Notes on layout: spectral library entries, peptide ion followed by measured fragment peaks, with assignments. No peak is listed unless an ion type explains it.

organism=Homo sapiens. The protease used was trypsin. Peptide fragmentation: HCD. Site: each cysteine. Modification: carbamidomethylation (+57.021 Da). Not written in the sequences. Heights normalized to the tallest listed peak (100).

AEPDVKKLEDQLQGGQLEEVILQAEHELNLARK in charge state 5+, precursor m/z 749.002
m/z = 129.102 ab = 9.3 ann = y1-H2O
m/z = 173.092 ab = 39.1 ann = a2
m/z = 185.164 ab = 7.2 ann = int(VI-CO)
m/z = 199.181 ab = 7.2 ann = int(IL-CO)
m/z = 201.087 ab = 36.6 ann = b2
m/z = 213.087 ab = 10.6 ann = int(PD)
m/z = 213.160 ab = 7.6 ann = int(VI)
m/z = 215.139 ab = 8.3 ann = int(LE-CO)
m/z = 227.176 ab = 6.8 ann = int(IL)
m/z = 229.118 ab = 13.5 ann = int(EV)
m/z = 241.082 ab = 6.9 ann = int(EE-H2O)
m/z = 242.150 ab = 21.2 ann = int(QL)
m/z = 243.109 ab = 9.2 ann = int(QGG)
m/z = 243.134 ab = 16.5 ann = int(LE)
m/z = 244.093 ab = 8.6 ann = int(DQ)
m/z = 259.092 ab = 15.7 ann = int(EE)
m/z = 312.156 ab = 19.2 ann = b6-NH3²⁺
m/z = 313.188 ab = 7.1 ann = int(LQA)
m/z = 342.203 ab = 7.5 ann = int(EVI)
m/z = 358.162 ab = 11.7 ann = int(LED)
m/z = 372.176 ab = 8.5 ann = int(LEE)
m/z = 374.252 ab = 7.0 ann = y3
m/z = 471.247 ab = 8.7 ann = int(LEEV)
m/z = 490.787 ab = 11.7 ann = y8²⁺
m/z = 512.234 ab = 9.1 ann = b5
m/z = 590.827 ab = 18.4 ann = y10²⁺
m/z = 601.380 ab = 18.3 ann = y5
m/z = 645.852 ab = 23.3 ann = y11-H2O²⁺
m/z = 646.344 ab = 34.3 ann = y11-NH3²⁺
m/z = 654.855 ab = 32.5 ann = y11²⁺
m/z = 702.891 ab = 7.1 ann = y12-NH3²⁺
m/z = 711.397 ab = 98.4 ann = y12²⁺
m/z = 714.462 ab = 21.9 ann = y6
m/z = 758.935 ab = 8.1 ann = y13-H2O²⁺
m/z = 759.433 ab = 14.6 ann = y13-NH3²⁺
m/z = 767.939 ab = 100.0 ann = y13²⁺
m/z = 804.921 ab = 11.2 ann = b15²⁺
m/z = 808.958 ab = 9.2 ann = y14-NH3²⁺
m/z = 817.474 ab = 61.1 ann = y14²⁺
m/z = 843.506 ab = 18.9 ann = y7
m/z = 868.944 ab = 51.9 ann = b16²⁺
m/z = 872.994 ab = 10.2 ann = y15-H2O²⁺
m/z = 873.493 ab = 12.4 ann = y15-NH3²⁺
m/z = 881.996 ab = 52.1 ann = y15²⁺
m/z = 925.495 ab = 10.0 ann = b17²⁺
m/z = 925.992 ab = 14.6 ann = b17²⁺ 13C
m/z = 938.013 ab = 14.0 ann = y16-NH3²⁺
m/z = 946.522 ab = 29.3 ann = y16²⁺
m/z = 947.016 ab = 42.0 ann = y16²⁺ 13C
m/z = 980.563 ab = 32.8 ann = y8
m/z = 1003.062 ab = 11.2 ann = y17²⁺
m/z = 1003.561 ab = 15.9 ann = y17²⁺ 13C
m/z = 1046.024 ab = 7.9 ann = b19-NH3²⁺
m/z = 1054.530 ab = 25.9 ann = b19²⁺
m/z = 1095.602 ab = 7.5 ann = y19²⁺
m/z = 1109.609 ab = 12.9 ann = y9
m/z = 1180.642 ab = 29.8 ann = y10
m/z = 1308.699 ab = 17.0 ann = y11
m/z = 1534.881 ab = 8.6 ann = y13
Certainty: confident, 99%

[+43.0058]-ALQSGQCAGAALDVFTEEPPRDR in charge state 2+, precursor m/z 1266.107
m/z = 175.118 ab = 41.5 ann = y1
m/z = 216.097 ab = 2.8 ann = int(QS)
m/z = 228.133 ab = 9.5 ann = b2
m/z = 242.149 ab = 8.3 ann = int(LQ)
m/z = 273.118 ab = 4.2 ann = y2-NH3
m/z = 290.145 ab = 11.2 ann = y2
m/z = 313.186 ab = 4.3 ann = int(GAAL)
m/z = 339.165 ab = 4.5 ann = b3-NH3
m/z = 356.192 ab = 9.5 ann = b3
m/z = 401.177 ab = 4.3 ann = int(QSGQ)
m/z = 433.148 ab = 3.9 ann = int(SGQC)
m/z = 443.223 ab = 7.0 ann = b4
m/z = 466.239 ab = 15.6 ann = int(PPRD)
m/z = 482.234 ab = 5.5 ann = b5-H2O
m/z = 500.245 ab = 3.4 ann = b5
m/z = 526.270 ab = 3.3 ann = y4-NH3
m/z = 622.340 ab = 23.0 ann = y5-H2O
m/z = 623.318 ab = 47.0 ann = y5-NH3
m/z = 628.301 ab = 4.2 ann = b6
m/z = 640.350 ab = 65.5 ann = y5
m/z = 751.386 ab = 4.7 ann = y6-H2O
m/z = 752.366 ab = 6.9 ann = y6-NH3
m/z = 769.394 ab = 12.3 ann = y6
m/z = 771.302 ab = 3.6 ann = b7-NH3
m/z = 788.332 ab = 7.3 ann = b7
m/z = 808.403 ab = 3.1 ann = y14²⁺
m/z = 836.915 ab = 6.0 ann = y15²⁺
m/z = 872.432 ab = 5.5 ann = y16²⁺
m/z = 881.407 ab = 3.4 ann = y7-NH3
m/z = 952.446 ab = 3.8 ann = y17²⁺
m/z = 970.400 ab = 3.1 ann = b10-NH3
m/z = 982.456 ab = 8.0 ann = y8-NH3
m/z = 987.420 ab = 3.0 ann = b10
m/z = 999.477 ab = 3.3 ann = y8
m/z = 1044.987 ab = 5.6 ann = y19²⁺
m/z = 1088.503 ab = 5.6 ann = y20²⁺
m/z = 1129.523 ab = 8.6 ann = y9-NH3
m/z = 1146.552 ab = 4.2 ann = y9
m/z = 1152.524 ab = 2.8 ann = y21²⁺
m/z = 1209.078 ab = 5.0 ann = y22²⁺
m/z = 1227.607 ab = 11.3 ann = y10-H2O
m/z = 1228.599 ab = 12.3 ann = y10-NH3
m/z = 1257.092 ab = 8.0 ann = precursor-H2O²⁺
m/z = 1257.583 ab = 100.0 ann = precursor-NH3²⁺
m/z = 1342.636 ab = 2.9 ann = y11-H2O
m/z = 1343.619 ab = 9.3 ann = y11-NH3
m/z = 1360.649 ab = 3.7 ann = y11
m/z = 1456.707 ab = 5.8 ann = y12-NH3
m/z = 1527.736 ab = 5.8 ann = y13-NH3
m/z = 1655.798 ab = 8.1 ann = y15-NH3
m/z = 1672.828 ab = 3.1 ann = y15
m/z = 1726.836 ab = 3.9 ann = y16-NH3
m/z = 1886.863 ab = 4.1 ann = y17-NH3
Certainty: confident, 99%

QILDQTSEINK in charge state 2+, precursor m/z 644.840
m/z = 101.071 ab = 15.4 ann = a1
m/z = 102.055 ab = 10.7 ann = imm E
m/z = 129.102 ab = 100.0 ann = y1-H2O
m/z = 130.086 ab = 22.7 ann = y1-NH3
m/z = 147.113 ab = 28.3 ann = y1
m/z = 214.155 ab = 37.3 ann = a2
m/z = 224.139 ab = 9.9 ann = b2-H2O
m/z = 225.124 ab = 4.0 ann = b2-NH3
m/z = 242.150 ab = 9.1 ann = b2
m/z = 244.129 ab = 8.7 ann = y2-NH3
m/z = 261.155 ab = 19.3 ann = y2
m/z = 337.223 ab = 5.0 ann = b3-H2O
m/z = 357.175 ab = 3.9 ann = int(LDQ)
m/z = 374.240 ab = 8.8 ann = y3
m/z = 452.250 ab = 6.8 ann = b4-H2O
m/z = 503.282 ab = 5.5 ann = y4
m/z = 590.316 ab = 9.3 ann = y5
m/z = 635.832 ab = 4.3 ann = precursor-H2O²⁺
m/z = 691.362 ab = 8.6 ann = y6
m/z = 802.398 ab = 7.9 ann = y7-NH3
m/z = 819.416 ab = 5.3 ann = y7
m/z = 897.429 ab = 8.2 ann = b8-H2O
m/z = 934.446 ab = 11.1 ann = y8
m/z = 1010.511 ab = 3.8 ann = b9-H2O
m/z = 1047.529 ab = 12.6 ann = y9
Certainty: confident, 99%

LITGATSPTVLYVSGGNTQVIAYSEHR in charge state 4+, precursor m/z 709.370
m/z = 101.072 ab = 9.9 ann = imm Q
m/z = 102.056 ab = 9.7 ann = imm E
m/z = 110.072 ab = 21.4 ann = imm H
m/z = 136.076 ab = 100.0 ann = imm Y
m/z = 158.093 ab = 5.6 ann = y1-NH3
m/z = 175.119 ab = 43.0 ann = y1
m/z = 199.181 ab = 41.6 ann = a2
m/z = 212.104 ab = 5.6 ann = int(TGA-H2O)
m/z = 227.176 ab = 16.9 ann = b2
m/z = 230.114 ab = 11.9 ann = int(TGA)
m/z = 312.178 ab = 15.4 ann = y2
m/z = 691.311 ab = 21.4 ann = y5
m/z = 759.870 ab = 7.8 ann = y14²⁺
m/z = 762.350 ab = 42.1 ann = y6
m/z = 824.457 ab = 7.7 ann = b9-H2O
m/z = 875.437 ab = 48.5 ann = y7
m/z = 923.527 ab = 6.6 ann = b10-H2O
m/z = 974.505 ab = 23.8 ann = y8
m/z = 1102.570 ab = 10.5 ann = y9
m/z = 1203.613 ab = 6.1 ann = y10
Certainty: confident, 99%

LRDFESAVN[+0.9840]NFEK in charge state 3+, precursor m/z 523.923
m/z = 102.055 ab = 21.5 ann = imm E
m/z = 112.087 ab = 5.3 ann = imm R-NH3
m/z = 120.081 ab = 100.0 ann = imm F
m/z = 127.086 ab = 8.2 ann = b2-NH3²⁺
m/z = 129.102 ab = 54.6 ann = y1-H2O
m/z = 130.086 ab = 27.8 ann = y1-NH3
m/z = 147.113 ab = 30.4 ann = y1
m/z = 253.168 ab = 9.5 ann = b2-NH3
m/z = 258.145 ab = 21.7 ann = y2-H2O
m/z = 270.192 ab = 5.3 ann = b2
m/z = 276.155 ab = 12.1 ann = y2
m/z = 329.145 ab = 8.9 ann = int(VN[+0.9840]N)
m/z = 368.192 ab = 5.8 ann = b3-NH3
m/z = 377.146 ab = 8.9 ann = int(N[+0.9840]NF)
m/z = 385.220 ab = 26.5 ann = b3
m/z = 423.225 ab = 13.7 ann = y3
m/z = 504.294 ab = 13.3 ann = a4
m/z = 520.235 ab = 5.1 ann = y4-NH3
m/z = 532.289 ab = 21.1 ann = b4
m/z = 537.267 ab = 21.9 ann = y4
m/z = 633.338 ab = 14.0 ann = a5
m/z = 652.288 ab = 43.4 ann = y5
m/z = 661.329 ab = 26.6 ann = b5
m/z = 720.364 ab = 13.1 ann = a6
m/z = 730.351 ab = 26.7 ann = b6-H2O
m/z = 748.362 ab = 23.5 ann = b6
m/z = 751.361 ab = 24.6 ann = y6
m/z = 791.406 ab = 29.3 ann = a7
m/z = 801.388 ab = 6.8 ann = b7-H2O
m/z = 819.399 ab = 22.3 ann = b7
m/z = 822.398 ab = 8.1 ann = y7
m/z = 909.425 ab = 5.5 ann = y8
Certainty: fairly confident, 95%